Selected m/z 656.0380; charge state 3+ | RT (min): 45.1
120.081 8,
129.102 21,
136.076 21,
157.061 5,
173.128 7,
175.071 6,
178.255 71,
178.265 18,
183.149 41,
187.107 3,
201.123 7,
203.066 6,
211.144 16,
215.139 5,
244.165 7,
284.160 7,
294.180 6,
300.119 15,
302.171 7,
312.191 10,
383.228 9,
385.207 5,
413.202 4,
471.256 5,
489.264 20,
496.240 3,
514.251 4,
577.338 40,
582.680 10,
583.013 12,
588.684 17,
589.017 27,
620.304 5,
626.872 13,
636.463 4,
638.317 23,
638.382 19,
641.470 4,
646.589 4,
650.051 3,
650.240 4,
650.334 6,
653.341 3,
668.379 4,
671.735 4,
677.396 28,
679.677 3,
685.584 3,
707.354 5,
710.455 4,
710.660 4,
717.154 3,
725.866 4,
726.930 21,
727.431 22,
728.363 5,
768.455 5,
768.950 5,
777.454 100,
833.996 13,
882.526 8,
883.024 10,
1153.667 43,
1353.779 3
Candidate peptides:
1) SDPITVTVPVEVSRKNPK (prob. 0.90)
PTMs: none
Formula: C86H148N24O28
Calculated mass: 1965.0895 Da
Bonds covered: 8 of 17
Species: Homo sapiens
Order not fixed by the main ion series: S1-D2, P9-N16, P17-K18
Assigned peaks: y2 (244.165), y10 (1153.667), y10²⁺ (577.338), y11²⁺ (626.872), y12 (1353.779), y12²⁺ (677.396), y13²⁺ (726.930), y14²⁺ (777.454), y15²⁺ (833.996), y16²⁺ (882.526), y16³⁺ (588.684), b2 (203.066), b3 (300.119), b4 (413.202), b5 (514.251), y1-H2O (129.102), y14-H2O²⁺ (768.455), b5-H2O (496.240), a2 (175.071), a4 (385.207), internal TVT-H2O (284.160), internal PIT-H2O (294.180), internal TVT (302.171), internal PIT (312.191), y16³⁺ M+1 (589.017), y13²⁺ M+1 (727.431), y14-H2O²⁺ M+1 (768.950), y16²⁺ M+1 (883.024)

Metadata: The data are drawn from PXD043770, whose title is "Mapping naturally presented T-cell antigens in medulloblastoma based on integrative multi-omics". Organism: Homo sapiens. Recorded for this sample: material: brain tumor tissue; clinical group: medulloblastoma; extract: HLA class II immunoprecipitation (Tü39 and L243). The analysis was done without digesting the sample with a protease. These are HCD spectra acquired on Orbitrap Fusion Lumos.